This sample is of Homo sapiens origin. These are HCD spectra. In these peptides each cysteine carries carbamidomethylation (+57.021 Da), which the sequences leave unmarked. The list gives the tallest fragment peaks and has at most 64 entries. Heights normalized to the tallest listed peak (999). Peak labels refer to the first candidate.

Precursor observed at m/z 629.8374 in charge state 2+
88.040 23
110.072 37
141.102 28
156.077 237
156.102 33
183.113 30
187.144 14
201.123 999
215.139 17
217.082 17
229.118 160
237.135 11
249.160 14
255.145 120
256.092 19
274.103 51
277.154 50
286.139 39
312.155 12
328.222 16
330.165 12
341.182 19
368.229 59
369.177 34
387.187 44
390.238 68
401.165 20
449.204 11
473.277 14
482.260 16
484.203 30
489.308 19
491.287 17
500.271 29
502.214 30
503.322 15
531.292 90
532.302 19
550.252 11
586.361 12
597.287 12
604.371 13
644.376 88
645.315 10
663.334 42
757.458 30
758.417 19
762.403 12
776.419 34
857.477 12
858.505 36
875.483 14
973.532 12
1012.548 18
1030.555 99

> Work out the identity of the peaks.
156.077 [y1], 255.145 [y2], 368.229 [y3], 531.292 [y4], 644.376 [y5], 757.458 [y6], 858.505 [y7], 973.532 [y8], 1030.555 [y9], 229.118 [b2], 286.139 [b3], 401.165 [b4], 502.214 [b5], 237.135 [y2-H2O], 1012.548 [y9-H2O], 484.203 [b5-H2O], 597.287 [b6-H2O], 88.040 [a1], 201.123 [a2], 187.144 [int. TI-CO], 215.139 [int. TI], 217.082 [int. DT], 249.160 [int. IY-CO], 256.092 [int. GDT-H2O], 274.103 [int. GDT], 277.154 [int. IY], 312.155 [int. DTI-H2O], 328.222 [int. TII], 330.165 [int. DTI], 387.187 [int. IGDT], 390.238 [int. IIY], 489.308 [int. IYLV], 491.287 [int. TIIY], 503.322 [int. IIYL], 110.072 [imm(H)]

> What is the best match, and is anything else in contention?
DIGDTIIYLVH
P(correct): 0.99

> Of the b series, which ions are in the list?
b2, b3, b4 and b5.